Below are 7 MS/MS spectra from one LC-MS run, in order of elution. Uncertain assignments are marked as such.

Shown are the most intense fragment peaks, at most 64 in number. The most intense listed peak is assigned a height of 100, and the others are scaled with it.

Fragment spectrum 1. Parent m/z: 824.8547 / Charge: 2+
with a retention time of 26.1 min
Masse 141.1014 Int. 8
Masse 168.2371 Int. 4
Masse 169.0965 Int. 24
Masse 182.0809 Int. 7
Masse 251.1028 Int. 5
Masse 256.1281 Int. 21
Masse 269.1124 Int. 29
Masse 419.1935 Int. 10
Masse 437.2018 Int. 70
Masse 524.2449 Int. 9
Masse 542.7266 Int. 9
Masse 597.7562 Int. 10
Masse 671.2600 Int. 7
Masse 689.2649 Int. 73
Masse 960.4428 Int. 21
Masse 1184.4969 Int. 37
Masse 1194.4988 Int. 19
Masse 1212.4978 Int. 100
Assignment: EREC(cam)NPPNSQPASY, probable, 90%
Peaks accounted for:
* 1212.50 = b10
* 689.26 = b5
* 437.20 = y4
* 269.11 = y2
* 169.10 = PA internal
* 960.44 = y9
* 256.13 = PAS internal
* 1194.50 = b10-H2O
* 419.19 = y4-H2O
* 542.73 = b9++
* 524.24 = PPNSQ internal
* 141.10 = PA-CO internal
* 182.08 = y1
* 671.26 = b5-H2O
* 251.10 = y2-H2O

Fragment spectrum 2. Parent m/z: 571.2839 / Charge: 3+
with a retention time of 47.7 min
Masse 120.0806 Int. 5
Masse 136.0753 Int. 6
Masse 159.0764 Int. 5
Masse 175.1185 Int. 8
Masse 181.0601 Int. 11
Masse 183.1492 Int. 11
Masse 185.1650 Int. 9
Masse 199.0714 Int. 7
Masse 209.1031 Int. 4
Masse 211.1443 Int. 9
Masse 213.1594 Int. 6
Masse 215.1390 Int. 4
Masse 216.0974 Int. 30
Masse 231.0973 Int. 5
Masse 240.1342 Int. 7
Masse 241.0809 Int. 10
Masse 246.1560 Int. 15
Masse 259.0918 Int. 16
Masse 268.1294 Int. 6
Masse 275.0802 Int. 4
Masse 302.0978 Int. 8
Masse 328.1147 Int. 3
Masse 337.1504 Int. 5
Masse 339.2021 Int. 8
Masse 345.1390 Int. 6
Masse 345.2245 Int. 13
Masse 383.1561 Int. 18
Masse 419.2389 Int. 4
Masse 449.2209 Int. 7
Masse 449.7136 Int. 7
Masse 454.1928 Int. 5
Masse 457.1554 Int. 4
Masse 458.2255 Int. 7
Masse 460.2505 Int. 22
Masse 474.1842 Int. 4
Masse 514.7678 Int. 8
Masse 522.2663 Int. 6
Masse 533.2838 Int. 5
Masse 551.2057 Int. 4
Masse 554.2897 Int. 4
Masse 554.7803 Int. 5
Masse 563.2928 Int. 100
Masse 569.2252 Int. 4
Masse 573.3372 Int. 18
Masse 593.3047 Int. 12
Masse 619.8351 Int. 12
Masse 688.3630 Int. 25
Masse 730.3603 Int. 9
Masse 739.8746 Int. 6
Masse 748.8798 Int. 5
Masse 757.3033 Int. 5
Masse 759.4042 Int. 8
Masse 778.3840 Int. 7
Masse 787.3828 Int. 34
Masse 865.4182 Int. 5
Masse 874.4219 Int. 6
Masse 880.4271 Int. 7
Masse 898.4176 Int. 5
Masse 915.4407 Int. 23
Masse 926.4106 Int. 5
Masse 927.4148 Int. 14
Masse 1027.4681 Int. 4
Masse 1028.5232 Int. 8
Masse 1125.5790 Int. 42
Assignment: SQEEIPLQGHAFEAR, secure, 99%
Peaks accounted for:
* 563.29 = y10++
* 1125.58 = y10
* 787.38 = y7
* 216.10 = b2
* 915.44 = y8
* 259.09 = EE internal
* 246.16 = y2
* 619.84 = y11++
* 593.30 = y5
* 183.15 = IP-CO internal
* 241.08 = EE-H2O internal
* 211.14 = IP internal
* 730.36 = y6
* 1028.52 = y9
* 339.20 = PLQ internal
* 514.77 = y9++
* 175.12 = y1
* 458.23 = y8++
* 449.71 = y8-NH3++
* 449.22 = y8-H2O++
* 199.07 = b2-NH3
* 522.27 = y4
* 739.87 = y13-H2O++
* 345.14 = b3
* 748.88 = y13++
* 120.08 = imm. F
* 898.42 = y8-NH3
* 231.10 = EE-CO internal
* 533.28 = PLQGH internal
* 554.78 = y10-NH3++
* 209.10 = HA internal
* 457.16 = b4-NH3
* 554.29 = y10-H2O++
* 474.18 = b4
* 328.11 = b3-NH3

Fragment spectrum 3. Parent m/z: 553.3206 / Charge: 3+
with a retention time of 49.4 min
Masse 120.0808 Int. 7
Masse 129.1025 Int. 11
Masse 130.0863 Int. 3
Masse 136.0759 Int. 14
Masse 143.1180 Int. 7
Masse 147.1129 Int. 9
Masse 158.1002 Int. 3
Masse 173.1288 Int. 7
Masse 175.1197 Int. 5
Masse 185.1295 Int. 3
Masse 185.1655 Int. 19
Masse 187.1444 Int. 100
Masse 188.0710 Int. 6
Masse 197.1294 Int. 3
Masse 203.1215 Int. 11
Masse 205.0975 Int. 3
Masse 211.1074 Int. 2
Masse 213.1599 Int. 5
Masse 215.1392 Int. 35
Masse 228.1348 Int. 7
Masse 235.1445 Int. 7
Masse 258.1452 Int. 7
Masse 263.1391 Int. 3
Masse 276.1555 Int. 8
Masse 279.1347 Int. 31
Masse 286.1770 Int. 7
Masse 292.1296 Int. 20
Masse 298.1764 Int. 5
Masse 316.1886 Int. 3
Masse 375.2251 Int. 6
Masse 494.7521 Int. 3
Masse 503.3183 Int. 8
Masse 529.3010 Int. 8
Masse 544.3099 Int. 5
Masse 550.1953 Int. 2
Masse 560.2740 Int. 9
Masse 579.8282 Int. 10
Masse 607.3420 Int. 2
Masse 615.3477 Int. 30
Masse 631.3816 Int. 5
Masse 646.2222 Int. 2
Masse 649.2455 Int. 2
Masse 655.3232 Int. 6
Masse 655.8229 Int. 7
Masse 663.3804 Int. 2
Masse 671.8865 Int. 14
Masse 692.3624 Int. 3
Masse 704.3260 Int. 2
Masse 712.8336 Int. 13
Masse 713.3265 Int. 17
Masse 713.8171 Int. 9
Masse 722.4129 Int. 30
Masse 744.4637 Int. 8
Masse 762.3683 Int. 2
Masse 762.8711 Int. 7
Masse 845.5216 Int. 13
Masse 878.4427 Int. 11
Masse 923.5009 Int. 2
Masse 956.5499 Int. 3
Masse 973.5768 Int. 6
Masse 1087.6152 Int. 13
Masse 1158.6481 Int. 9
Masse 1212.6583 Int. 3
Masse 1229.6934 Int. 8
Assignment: TLTLAANQTLQKVEK, favoured, 75%
Peaks accounted for:
* 187.14 = a2
* 215.14 = b2
* 615.35 = y11++
* 722.41 = y13++
* 671.89 = y12++
* 1087.62 = y9
* 129.10 = y1-H2O
* 579.83 = y10++
* 147.11 = y1
* 1158.65 = y10
* 744.46 = y6
* 503.32 = y4
* 276.16 = y2
* 1229.69 = y11
* 286.18 = TLA internal
* 258.15 = y2-H2O
* 375.23 = y3
* 973.58 = y8
* 298.18 = b3-H2O
* 544.31 = y9++
* 631.38 = y5
* 130.09 = y1-NH3
* 316.19 = b3
* 1212.66 = y11-NH3
* 956.55 = y8-NH3
* 185.13 = LA internal
* 197.13 = b2-H2O
* 663.38 = y12-NH3++

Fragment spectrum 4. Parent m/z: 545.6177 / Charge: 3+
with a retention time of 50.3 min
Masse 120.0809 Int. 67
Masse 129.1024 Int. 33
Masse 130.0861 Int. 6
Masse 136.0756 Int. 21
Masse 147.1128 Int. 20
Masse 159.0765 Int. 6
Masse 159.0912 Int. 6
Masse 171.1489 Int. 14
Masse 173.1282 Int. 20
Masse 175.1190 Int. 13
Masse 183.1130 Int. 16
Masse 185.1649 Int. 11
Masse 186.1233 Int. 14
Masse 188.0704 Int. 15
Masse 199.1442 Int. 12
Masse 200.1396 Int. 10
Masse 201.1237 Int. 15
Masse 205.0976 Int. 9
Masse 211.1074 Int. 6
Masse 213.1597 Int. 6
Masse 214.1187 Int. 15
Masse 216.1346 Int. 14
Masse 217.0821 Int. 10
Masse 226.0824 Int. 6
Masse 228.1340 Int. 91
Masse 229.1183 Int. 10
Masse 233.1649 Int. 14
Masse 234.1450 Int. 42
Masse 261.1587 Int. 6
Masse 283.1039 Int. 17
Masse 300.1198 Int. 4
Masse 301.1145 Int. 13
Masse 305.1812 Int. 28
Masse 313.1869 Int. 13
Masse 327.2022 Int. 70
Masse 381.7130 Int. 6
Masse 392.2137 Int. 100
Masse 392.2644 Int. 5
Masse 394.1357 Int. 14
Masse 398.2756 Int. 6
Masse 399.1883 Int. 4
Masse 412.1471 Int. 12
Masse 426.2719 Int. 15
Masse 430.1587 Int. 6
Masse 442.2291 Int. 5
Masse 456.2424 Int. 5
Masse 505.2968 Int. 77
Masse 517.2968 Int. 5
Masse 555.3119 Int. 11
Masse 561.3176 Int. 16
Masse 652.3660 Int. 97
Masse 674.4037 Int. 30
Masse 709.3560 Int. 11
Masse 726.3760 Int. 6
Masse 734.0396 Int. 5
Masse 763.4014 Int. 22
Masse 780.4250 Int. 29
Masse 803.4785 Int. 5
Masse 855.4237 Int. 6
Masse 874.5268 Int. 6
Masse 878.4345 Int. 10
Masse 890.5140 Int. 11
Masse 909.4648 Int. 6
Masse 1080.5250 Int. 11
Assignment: INVVEGNEQFISASK, secure, 99%
Peaks accounted for:
* 392.21 = y4
* 652.37 = y6
* 228.13 = b2
* 505.30 = y5
* 327.20 = b3
* 120.08 = imm. F
* 234.15 = y2
* 129.10 = y1-H2O
* 780.43 = y7
* 305.18 = y3
* 763.40 = y7-NH3
* 147.11 = y1
* 173.13 = IS-CO internal
* 283.10 = EGN-H2O internal
* 183.11 = IS-H2O internal
* 201.12 = IS internal
* 426.27 = b4
* 214.12 = NV internal
* 171.15 = VV-CO internal
* 216.13 = y2-H2O
* 233.16 = FI-CO internal
* 186.12 = NV-CO internal
* 301.11 = EGN internal
* 313.19 = NVV internal
* 199.14 = VV internal
* 709.36 = b7-NH3
* 1080.53 = y10
* 555.31 = b5
* 200.14 = a2
* 229.12 = VE internal
* 430.16 = EGNE internal
* 130.09 = y1-NH3
* 211.11 = b2-NH3
* 726.38 = b7
* 159.08 = SA internal
* 398.28 = a4
* 855.42 = b8
* 381.71 = y7-H2O++
* 909.46 = y8
* 261.16 = FI internal
* 442.23 = NVVE internal

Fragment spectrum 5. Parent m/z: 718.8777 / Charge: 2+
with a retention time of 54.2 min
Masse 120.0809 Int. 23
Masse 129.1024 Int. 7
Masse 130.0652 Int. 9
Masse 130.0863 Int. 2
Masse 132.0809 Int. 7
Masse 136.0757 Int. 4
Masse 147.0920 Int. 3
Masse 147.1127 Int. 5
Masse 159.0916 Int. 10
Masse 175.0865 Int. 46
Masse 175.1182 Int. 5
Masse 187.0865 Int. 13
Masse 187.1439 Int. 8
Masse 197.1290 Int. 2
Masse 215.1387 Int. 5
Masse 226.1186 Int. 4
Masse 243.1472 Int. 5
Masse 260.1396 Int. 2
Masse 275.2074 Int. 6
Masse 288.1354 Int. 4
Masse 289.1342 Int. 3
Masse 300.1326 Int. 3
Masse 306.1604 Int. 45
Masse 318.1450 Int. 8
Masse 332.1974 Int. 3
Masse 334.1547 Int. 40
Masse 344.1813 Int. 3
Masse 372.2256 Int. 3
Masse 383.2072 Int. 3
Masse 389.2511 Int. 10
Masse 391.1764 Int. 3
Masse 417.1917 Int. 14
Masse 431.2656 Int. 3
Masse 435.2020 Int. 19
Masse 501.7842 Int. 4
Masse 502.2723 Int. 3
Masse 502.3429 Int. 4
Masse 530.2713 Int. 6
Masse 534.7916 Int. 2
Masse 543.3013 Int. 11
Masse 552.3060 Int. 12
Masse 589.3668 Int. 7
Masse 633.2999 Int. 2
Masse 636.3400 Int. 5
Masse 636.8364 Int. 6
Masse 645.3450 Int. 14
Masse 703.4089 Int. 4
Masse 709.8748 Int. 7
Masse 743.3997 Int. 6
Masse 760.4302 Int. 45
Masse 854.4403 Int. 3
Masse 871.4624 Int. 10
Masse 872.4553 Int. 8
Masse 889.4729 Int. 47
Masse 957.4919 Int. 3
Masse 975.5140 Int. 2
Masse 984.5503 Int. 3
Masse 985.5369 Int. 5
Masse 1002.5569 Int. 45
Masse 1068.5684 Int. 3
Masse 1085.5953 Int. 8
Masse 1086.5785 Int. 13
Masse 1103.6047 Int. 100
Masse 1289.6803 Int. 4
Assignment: FWTLEGNSLNKK, secure, 99%
Peaks accounted for:
* 1103.60 = y10
* 889.47 = y8
* 306.16 = a2
* 1002.56 = y9
* 760.43 = y7
* 334.15 = b2
* 120.08 = imm. F
* 435.20 = b3
* 645.35 = y11++
* 417.19 = b3-H2O
* 1086.58 = y10-NH3
* 552.31 = y10++
* 543.30 = y10-H2O++
* 871.46 = y8-H2O
* 389.25 = y3
* 159.09 = imm. W
* 1085.60 = y10-H2O
* 187.14 = TL-CO internal
* 589.37 = y5
* 709.87 = precursor-H2O++
* 129.10 = y1-H2O
* 743.40 = y7-NH3
* 275.21 = y2
* 636.84 = y11-NH3++
* 530.27 = b4-H2O
* 985.54 = y9-NH3
* 243.15 = NK internal
* 215.14 = TL internal
* 636.34 = y11-H2O++
* 147.11 = y1
* 703.41 = y6
* 288.14 = WT internal
* 1289.68 = y11
* 501.78 = y9++
* 372.23 = y3-NH3
* 344.18 = TLE internal
* 984.55 = y9-H2O
* 130.09 = y1-NH3
* 197.13 = TL-H2O internal
* 260.14 = WT-CO internal

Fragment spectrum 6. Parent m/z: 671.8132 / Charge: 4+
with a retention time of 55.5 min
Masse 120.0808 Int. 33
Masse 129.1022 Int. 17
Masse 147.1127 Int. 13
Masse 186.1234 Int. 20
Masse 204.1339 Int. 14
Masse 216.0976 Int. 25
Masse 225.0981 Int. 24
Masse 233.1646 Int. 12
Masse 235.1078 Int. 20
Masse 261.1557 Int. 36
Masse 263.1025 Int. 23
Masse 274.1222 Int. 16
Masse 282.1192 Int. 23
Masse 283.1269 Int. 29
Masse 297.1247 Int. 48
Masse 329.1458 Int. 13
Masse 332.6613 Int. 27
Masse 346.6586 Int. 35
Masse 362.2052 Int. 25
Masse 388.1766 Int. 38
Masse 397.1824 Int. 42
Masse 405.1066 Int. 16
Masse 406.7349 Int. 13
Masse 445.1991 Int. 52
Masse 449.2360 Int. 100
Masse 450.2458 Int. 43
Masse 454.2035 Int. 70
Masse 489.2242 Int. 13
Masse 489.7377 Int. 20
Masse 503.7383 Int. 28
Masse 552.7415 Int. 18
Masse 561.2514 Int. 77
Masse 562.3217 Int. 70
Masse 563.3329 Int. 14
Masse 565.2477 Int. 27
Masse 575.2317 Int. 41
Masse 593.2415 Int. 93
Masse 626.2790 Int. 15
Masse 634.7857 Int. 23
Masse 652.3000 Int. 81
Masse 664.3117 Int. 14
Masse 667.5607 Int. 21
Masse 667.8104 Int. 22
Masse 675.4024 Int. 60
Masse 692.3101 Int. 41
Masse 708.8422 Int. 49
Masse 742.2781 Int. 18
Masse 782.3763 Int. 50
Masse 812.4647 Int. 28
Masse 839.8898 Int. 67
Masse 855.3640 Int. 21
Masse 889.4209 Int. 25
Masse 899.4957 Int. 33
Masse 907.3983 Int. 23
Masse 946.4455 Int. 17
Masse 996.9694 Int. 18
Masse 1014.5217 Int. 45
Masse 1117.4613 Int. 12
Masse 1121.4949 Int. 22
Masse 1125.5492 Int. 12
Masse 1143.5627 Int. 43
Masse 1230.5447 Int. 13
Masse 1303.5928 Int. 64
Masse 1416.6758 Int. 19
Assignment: SGHSSHVTNVDFLC(cam)EDSHLISTGGK, secure, 99%
Peaks accounted for:
* 449.24 = y5
* 593.24 = b6
* 652.30 = y12++
* 561.25 = b11++
* 562.32 = y6
* 454.20 = b9++
* 839.89 = y15++
* 1303.59 = y12
* 675.40 = y7
* 445.20 = b9-H2O++
* 782.38 = y14++
* 708.84 = y13++
* 297.12 = b6++
* 1014.52 = y10
* 1143.56 = y11
* 450.25 = y9++
* 397.18 = b8++
* 692.31 = b7
* 575.23 = b6-H2O
* 388.18 = b8-H2O++
* 261.16 = y3
* 346.66 = b7++
* 899.50 = y9
* 120.08 = imm. F
* 812.46 = y8
* 503.74 = b10++
* 565.25 = a6
* 362.21 = y4
* 216.10 = TN internal
* 889.42 = y16++
* 225.10 = HS internal
* 907.40 = b9
* 282.12 = b3
* 263.10 = DF internal
* 634.79 = b12++
* 667.81 = precursor-NH3++++ 13C
* 1121.49 = b11
* 667.56 = precursor-NH3++++
* 235.11 = DF-CO internal
* 186.12 = y2-H2O
* 1416.68 = y13
* 996.97 = y18++
* 552.74 = b11-NH3++
* 946.45 = y17++
* 129.10 = y1-H2O
* 274.12 = LC(cam) internal
* 405.11 = C(cam)ED internal
* 204.13 = y2
* 664.31 = a7
* 406.73 = y8++
* 329.15 = NVD internal
* 147.11 = y1
* 1125.55 = y11-H2O

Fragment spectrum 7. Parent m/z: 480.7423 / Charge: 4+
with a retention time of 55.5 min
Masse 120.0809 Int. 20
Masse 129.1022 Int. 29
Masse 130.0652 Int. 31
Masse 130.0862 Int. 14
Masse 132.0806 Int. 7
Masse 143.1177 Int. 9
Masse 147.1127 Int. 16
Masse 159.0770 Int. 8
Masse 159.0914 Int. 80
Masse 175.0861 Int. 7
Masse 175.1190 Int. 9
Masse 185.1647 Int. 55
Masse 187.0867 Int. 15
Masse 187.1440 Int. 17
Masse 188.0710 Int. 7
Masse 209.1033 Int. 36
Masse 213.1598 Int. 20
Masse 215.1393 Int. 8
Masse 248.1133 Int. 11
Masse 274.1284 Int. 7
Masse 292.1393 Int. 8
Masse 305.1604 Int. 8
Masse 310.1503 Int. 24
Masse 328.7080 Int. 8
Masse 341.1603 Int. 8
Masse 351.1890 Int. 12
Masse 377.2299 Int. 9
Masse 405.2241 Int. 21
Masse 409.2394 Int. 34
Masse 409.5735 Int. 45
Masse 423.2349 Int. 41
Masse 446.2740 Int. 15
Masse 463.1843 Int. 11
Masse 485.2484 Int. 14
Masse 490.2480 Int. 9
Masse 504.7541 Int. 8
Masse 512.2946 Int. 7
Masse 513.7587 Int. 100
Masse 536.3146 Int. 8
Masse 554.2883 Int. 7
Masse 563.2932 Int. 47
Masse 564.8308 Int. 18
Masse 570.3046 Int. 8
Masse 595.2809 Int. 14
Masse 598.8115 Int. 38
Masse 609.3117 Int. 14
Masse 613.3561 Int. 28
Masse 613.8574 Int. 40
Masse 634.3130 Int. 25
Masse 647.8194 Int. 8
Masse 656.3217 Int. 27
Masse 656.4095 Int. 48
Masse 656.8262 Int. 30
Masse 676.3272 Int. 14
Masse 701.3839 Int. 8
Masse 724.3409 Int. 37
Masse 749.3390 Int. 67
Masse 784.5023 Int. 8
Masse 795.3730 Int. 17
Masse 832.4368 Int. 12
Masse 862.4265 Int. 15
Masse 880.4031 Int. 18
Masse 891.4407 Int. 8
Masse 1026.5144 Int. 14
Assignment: HATLWDAVGHRPVW(diox)DK, probable, 85%
Peaks accounted for:
* 513.76 = y8++
* 159.09 = imm. W
* 563.29 = y9++
* 423.23 = b4
* 598.81 = y10++
* 724.34 = b6
* 209.10 = b2
* 656.83 = y11++ 13C
* 129.10 = y1-H2O
* 656.32 = y11++
* 310.15 = b3
* 405.22 = b4-H2O
* 795.37 = b7
* 187.14 = TL-CO internal
* 147.11 = y1
* 609.31 = b5
* 676.33 = y5
* 485.25 = y7++
* 1026.51 = y8
* 130.09 = y1-NH3
* 832.44 = y6
* 351.19 = GHR internal
* 463.18 = y3-NH3
* 292.14 = b3-H2O
* 305.16 = b5++
* 215.14 = TL internal
* 504.75 = y8-H2O++
* 554.29 = y9-H2O++

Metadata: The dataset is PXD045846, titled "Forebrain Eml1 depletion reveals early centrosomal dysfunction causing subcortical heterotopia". The specimen is from Mus musculus. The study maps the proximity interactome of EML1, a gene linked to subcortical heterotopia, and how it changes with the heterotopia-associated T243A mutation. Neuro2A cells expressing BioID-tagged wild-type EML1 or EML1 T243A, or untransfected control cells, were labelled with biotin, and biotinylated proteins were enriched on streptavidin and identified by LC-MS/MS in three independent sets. The sample: strain: Neuro2A; material: cells; genotype: BioID-EML1 wild type; treatment: biotin; dose: 0.05 mM; extract: streptavidin pull-down of biotinylated proteins. The proteins were cleaved with trypsin. The fragmentation method was HCD, and the measurements were made on Q Exactive.